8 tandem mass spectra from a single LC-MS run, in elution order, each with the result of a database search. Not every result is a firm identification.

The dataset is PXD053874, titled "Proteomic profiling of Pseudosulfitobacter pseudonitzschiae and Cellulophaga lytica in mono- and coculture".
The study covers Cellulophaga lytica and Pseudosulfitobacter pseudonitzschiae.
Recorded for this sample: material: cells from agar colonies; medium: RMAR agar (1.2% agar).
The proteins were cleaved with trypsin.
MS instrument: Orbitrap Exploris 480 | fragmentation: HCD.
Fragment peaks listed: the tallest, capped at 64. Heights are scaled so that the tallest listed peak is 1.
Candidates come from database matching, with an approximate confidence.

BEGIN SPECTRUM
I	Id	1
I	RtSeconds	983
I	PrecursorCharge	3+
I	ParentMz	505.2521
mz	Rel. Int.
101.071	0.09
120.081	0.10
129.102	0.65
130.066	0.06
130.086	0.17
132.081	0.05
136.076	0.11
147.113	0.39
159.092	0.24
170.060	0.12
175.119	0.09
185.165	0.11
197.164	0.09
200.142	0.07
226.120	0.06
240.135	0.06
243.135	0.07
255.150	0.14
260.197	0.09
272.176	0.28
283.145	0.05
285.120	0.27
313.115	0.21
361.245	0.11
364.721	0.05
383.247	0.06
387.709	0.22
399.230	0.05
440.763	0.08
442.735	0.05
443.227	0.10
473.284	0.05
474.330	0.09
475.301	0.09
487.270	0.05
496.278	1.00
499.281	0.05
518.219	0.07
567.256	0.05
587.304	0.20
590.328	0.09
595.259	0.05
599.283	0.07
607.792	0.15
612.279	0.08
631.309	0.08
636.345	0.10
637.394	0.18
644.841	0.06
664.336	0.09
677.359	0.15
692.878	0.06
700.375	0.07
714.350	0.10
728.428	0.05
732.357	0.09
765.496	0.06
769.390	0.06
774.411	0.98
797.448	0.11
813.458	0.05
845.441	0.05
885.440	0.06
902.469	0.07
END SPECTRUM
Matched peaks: no ion series assigned
Candidates, best first: no confident match

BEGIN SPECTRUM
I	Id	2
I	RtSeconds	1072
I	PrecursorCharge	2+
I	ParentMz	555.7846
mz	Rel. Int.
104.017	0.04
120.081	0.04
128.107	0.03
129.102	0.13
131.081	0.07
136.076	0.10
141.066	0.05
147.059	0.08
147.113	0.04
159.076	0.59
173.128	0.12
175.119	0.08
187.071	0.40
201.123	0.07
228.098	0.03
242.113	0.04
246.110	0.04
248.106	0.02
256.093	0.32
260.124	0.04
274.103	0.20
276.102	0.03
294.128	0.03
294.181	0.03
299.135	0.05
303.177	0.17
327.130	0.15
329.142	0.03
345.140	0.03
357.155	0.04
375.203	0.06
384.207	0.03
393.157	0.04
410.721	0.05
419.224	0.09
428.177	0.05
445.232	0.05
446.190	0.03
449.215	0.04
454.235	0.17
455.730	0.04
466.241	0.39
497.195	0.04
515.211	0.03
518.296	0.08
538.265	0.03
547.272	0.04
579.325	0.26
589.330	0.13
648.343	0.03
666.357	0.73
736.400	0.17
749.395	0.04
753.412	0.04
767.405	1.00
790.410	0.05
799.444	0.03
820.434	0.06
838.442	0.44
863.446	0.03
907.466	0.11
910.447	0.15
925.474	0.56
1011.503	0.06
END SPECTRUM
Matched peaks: 147.11 y(1), 419.22 y(4), 518.30 y(5), 589.33 y(6), 736.40 y(7), 910.45 y(8), 455.73 y(8) 2+, 1011.50 y(9), 201.12 b(2), 129.10 y(1)-H2O, 357.16 b(3)-H2O, 173.13 a(2), 547.27 parent-NH3 2+, 120.08 imm. F
Candidates, best first:
1) VTC[+71.0371]FAVGSQK | 90%
Protein match: Acetyl-CoA hydrolase/transferase (Celly_2056, F0REA3)
Residues: 258-267

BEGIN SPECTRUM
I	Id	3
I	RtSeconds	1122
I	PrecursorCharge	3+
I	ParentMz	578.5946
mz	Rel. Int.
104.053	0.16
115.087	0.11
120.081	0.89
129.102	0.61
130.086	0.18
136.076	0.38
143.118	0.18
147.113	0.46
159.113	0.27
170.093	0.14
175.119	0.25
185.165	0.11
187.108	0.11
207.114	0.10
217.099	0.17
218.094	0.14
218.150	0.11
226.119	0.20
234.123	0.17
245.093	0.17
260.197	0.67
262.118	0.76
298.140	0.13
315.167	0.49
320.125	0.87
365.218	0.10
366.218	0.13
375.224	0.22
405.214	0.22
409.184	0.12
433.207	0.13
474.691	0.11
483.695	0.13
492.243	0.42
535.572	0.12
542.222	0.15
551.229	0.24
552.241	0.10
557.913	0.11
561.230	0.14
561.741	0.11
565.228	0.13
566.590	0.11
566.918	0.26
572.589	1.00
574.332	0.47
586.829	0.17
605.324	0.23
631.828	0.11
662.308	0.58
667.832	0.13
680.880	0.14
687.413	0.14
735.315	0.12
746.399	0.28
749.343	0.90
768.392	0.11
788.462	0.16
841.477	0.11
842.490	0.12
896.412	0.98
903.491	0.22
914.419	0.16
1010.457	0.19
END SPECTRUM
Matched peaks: 175.12 y(1), 405.21 y(3), 492.24 y(4), 605.32 y(5), 768.39 y(6), 483.70 b(8) 2+, 565.23 b(9) 2+, 433.21 y(7)-NH3 2+, 474.69 b(8)-H2O 2+, 572.59 parent-H2O 3+, 136.08 imm. Y
Candidates, best first:
1) ENAKLEENYISTER with a calcium ion in place of two protons (+37.947 Da) (unlocalised) | 40%

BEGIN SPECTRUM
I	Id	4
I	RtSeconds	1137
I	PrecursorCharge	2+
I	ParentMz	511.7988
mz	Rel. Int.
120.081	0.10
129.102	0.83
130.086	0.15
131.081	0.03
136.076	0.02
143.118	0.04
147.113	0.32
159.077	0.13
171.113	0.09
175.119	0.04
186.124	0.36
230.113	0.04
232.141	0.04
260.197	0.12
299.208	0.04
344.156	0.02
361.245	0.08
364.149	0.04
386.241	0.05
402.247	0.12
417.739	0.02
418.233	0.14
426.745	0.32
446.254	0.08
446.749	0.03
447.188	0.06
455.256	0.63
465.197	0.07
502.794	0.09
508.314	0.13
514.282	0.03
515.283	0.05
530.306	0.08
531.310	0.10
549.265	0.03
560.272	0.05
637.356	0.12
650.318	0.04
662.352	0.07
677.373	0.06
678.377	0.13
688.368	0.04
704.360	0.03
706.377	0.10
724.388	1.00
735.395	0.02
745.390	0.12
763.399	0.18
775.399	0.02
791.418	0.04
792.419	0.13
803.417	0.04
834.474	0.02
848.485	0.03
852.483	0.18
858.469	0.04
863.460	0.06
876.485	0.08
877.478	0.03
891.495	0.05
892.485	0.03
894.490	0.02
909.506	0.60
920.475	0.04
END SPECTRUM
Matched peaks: 147.11 y(1), 260.20 y(2), 361.25 y(3), 508.31 y(4), 637.36 y(5), 724.39 y(6), 852.48 y(7), 426.75 y(7) 2+, 909.51 y(8), 455.26 y(8) 2+, 171.11 b(2), 299.21 b(3), 386.24 b(4), 515.28 b(5), 662.35 b(6), 763.40 b(7), 876.49 b(8), 129.10 y(1)-H2O, 130.09 y(1)-NH3, 706.38 y(6)-H2O, 834.47 y(7)-H2O, 417.74 y(7)-H2O 2+, 418.23 y(7)-NH3 2+, 891.50 y(8)-H2O, 892.49 y(8)-NH3, 446.25 y(8)-H2O 2+, 745.39 b(7)-H2O, 858.47 b(8)-H2O, 143.12 a(2), 848.49 a(8), 502.79 parent-H2O 2+, 186.12 internal-GK, 364.15 internal-SEF, 465.20 internal-SEFT, 120.08 imm. F
Candidates, best first:
1) LGKSEFTLK | 99%
Calculated monoisotopic mass: 1021.5808 Da
Mass error: +2.2 ppm
Protein match: Chromosome partitioning protein ParA (Celly_2706, F0RAG0)
Residues: 287-295
Cleavage: one end was not made by the enzyme

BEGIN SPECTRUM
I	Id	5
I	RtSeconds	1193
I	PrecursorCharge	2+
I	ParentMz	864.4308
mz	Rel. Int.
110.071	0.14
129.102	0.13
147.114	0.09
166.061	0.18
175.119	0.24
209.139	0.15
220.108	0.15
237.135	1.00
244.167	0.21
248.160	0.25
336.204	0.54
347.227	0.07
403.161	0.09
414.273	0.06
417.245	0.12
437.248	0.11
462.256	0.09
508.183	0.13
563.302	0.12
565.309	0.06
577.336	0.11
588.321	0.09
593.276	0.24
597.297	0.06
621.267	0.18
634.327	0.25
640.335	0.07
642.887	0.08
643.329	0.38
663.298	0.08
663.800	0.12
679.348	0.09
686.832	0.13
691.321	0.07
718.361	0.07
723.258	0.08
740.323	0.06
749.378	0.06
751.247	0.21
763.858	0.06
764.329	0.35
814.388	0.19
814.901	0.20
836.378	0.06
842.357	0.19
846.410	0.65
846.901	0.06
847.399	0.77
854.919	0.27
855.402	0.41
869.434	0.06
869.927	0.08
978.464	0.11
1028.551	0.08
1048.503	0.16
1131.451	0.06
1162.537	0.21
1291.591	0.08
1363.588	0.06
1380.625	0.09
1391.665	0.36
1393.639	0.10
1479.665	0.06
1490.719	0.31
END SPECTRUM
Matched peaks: 147.11 y(1), 248.16 y(2), 347.23 y(3), 462.26 y(4), 563.30 y(5), 749.38 y(6), 1048.50 y(10), 1162.54 y(11), 1391.67 y(13), 1490.72 y(14), 814.39 y(15) 2+, 237.14 b(2), 336.20 b(3), 437.25 b(4), 565.31 b(5), 679.35 b(6), 978.46 b(10), 1380.63 b(13), 129.10 y(1)-H2O, 718.36 b(7)-H2O, 846.41 b(9)-H2O, 847.40 b(9)-NH3, 1363.59 b(13)-NH3, 209.14 a(2), 854.92 parent-H2O 2+, 855.40 parent-NH3 2+, 403.16 internal-WTD, 110.07 imm. H
Candidates, best first:
1) VHVTQNGGANWTDVTK picked at isotope +1 | 99%
Calculated monoisotopic mass: 1725.8434 Da
Protein match: Sortilin N-terminal domain-containing protein (Celly_2529, F0RIK2)
Residues: 580-595

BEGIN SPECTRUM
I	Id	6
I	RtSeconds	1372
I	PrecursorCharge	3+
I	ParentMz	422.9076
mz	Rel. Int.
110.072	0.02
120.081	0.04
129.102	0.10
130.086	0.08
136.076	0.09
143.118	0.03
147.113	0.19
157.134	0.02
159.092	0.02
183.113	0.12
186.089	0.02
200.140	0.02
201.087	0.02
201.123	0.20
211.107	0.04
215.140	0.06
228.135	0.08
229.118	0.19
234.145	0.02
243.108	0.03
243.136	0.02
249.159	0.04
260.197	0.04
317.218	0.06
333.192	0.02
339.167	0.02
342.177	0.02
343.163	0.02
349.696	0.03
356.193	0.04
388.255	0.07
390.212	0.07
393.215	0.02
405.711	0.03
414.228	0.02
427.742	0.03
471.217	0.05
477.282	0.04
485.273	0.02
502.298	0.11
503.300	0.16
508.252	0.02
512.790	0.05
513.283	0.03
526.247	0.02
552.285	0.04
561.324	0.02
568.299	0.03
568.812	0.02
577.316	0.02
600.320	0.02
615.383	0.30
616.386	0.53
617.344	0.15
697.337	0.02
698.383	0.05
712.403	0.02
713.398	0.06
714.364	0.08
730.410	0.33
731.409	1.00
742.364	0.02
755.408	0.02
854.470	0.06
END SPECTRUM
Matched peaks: 147.11 y(1), 234.15 y(2), 561.32 y(5), 698.38 y(6), 349.70 y(6) 2+, 854.47 y(8), 427.74 y(8) 2+, 477.28 y(9) 2+, 512.79 y(10) 2+, 577.32 y(11) 2+, 243.14 b(2), 129.10 y(1)-H2O, 130.09 y(1)-NH3, 215.14 a(2), 110.07 imm. H
Candidates, best first:
1) LEAVGVHDVLSK | 90%
Calculated monoisotopic mass: 1265.6980 Da
Mass error: +2.4 ppm
Protein match: Small ribosomal subunit protein uS5 (rpsE, F0RF09)
Residues: 122-133
Cleavage: one end was not made by the enzyme

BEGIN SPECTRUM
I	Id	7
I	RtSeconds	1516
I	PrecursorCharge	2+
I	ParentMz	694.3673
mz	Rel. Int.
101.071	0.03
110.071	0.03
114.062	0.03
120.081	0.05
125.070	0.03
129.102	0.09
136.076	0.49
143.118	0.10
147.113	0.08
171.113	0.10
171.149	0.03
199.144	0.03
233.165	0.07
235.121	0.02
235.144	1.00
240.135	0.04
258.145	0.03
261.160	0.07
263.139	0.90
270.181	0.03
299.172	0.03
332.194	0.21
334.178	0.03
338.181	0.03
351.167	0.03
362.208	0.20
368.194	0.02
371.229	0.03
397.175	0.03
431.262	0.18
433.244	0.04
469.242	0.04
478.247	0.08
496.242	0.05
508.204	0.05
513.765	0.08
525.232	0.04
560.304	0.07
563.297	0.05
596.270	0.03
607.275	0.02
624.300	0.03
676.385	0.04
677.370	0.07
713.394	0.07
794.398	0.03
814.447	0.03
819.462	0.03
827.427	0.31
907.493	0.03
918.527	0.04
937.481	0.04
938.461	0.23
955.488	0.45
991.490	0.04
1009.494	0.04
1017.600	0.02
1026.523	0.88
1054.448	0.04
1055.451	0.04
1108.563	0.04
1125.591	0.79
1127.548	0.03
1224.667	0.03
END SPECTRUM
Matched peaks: 147.11 y(1), 332.19 y(3), 431.26 y(4), 560.30 y(5), 827.43 y(8), 955.49 y(9), 478.25 y(9) 2+, 1026.52 y(10), 513.77 y(10) 2+, 1125.59 y(11), 563.30 y(11) 2+, 1224.67 y(12), 263.14 b(2), 362.21 b(3), 433.24 b(4), 129.10 y(1)-H2O, 258.15 y(2)-NH3, 937.48 y(9)-H2O, 938.46 y(9)-NH3, 469.24 y(9)-H2O 2+, 1009.49 y(10)-NH3, 1108.56 y(11)-NH3, 235.14 a(2), 143.12 internal-VA-CO, 171.11 internal-VA, 171.15 internal-VV-CO, 199.14 internal-VV, 270.18 internal-VVA, 299.17 internal-VAQ, 397.18 internal-N[-17.0265]GLE, 101.07 imm. Q, 136.08 imm. Y
Candidates, best first:
1) YVVAQN[-17.0265]GLEVGQK | 45%

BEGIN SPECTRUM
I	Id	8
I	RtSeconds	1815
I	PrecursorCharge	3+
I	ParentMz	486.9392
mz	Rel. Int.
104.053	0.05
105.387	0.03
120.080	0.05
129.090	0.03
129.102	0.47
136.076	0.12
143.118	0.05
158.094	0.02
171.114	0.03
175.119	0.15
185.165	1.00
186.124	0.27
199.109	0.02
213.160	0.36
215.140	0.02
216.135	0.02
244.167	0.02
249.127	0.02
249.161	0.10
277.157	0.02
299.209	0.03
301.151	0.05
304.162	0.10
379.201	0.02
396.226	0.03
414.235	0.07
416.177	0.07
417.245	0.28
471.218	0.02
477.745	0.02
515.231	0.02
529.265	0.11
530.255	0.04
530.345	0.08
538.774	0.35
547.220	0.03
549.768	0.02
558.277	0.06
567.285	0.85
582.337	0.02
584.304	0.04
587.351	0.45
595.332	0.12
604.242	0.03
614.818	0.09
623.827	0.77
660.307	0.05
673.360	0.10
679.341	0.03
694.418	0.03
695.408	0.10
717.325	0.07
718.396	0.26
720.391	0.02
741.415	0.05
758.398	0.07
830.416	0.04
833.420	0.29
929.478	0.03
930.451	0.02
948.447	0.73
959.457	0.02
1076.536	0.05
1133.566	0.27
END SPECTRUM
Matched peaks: 175.12 y(1), 304.16 y(2), 417.25 y(3), 587.35 y(5), 718.40 y(6), 833.42 y(7), 948.45 y(8), 1076.54 y(9), 538.77 y(9) 2+, 1133.57 y(10), 567.29 y(10) 2+, 623.83 y(11) 2+, 673.36 y(12) 2+, 213.16 b(2), 741.42 b(7), 929.48 b(9), 158.09 y(1)-NH3, 558.28 y(10)-H2O 2+, 614.82 y(11)-H2O 2+, 185.17 a(2), 143.12 internal-IG-CO, 171.11 internal-IG, 186.12 internal-GK, 299.21 internal-IGK, 301.15 internal-GKD, 414.24 internal-IGKD, 416.18 internal-GKDD, 104.05 imm. M
Candidates, best first:
1) LVIGKDDMGLLER | 99%
Calculated monoisotopic mass: 1457.7912 Da
Mass error: +3.1 ppm
Protein match: Phosphoribosylformylglycinamidine synthase (purL, F0RIM6)
Residues: 511-523
Cleavage: one end was not made by the enzyme